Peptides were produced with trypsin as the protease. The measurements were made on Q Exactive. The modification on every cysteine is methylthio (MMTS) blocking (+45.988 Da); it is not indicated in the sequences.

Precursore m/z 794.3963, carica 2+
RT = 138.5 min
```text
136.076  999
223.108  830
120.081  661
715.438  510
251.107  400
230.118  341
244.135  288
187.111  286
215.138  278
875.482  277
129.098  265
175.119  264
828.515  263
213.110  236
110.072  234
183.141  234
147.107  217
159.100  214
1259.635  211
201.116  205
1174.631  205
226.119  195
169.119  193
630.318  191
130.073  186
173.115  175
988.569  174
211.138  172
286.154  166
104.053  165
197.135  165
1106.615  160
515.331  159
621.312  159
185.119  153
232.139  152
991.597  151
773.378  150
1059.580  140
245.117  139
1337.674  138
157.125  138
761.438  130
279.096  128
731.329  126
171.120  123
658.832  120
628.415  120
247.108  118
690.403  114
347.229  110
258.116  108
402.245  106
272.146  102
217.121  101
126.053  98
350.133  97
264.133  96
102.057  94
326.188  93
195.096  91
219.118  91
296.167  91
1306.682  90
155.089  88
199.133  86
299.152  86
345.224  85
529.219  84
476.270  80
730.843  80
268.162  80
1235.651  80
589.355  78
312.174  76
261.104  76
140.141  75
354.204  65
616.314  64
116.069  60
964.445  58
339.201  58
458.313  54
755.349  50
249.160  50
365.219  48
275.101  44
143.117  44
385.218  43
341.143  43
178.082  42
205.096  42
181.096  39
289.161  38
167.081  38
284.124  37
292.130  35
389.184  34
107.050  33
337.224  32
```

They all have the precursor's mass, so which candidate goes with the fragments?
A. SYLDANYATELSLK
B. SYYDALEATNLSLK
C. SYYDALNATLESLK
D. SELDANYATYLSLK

SYYDALNATLESLK, option C.

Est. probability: 99%
Peak identities: 347.23: y3+, 476.27: y4+, 589.36: y5+, 690.40: y6+, 761.44: y7+, 875.48: y8+, 988.57: y9+, 1174.63: y11+, 251.11: b2+, 223.11: a2+, 350.13: internal YDA, 136.08: imm. Y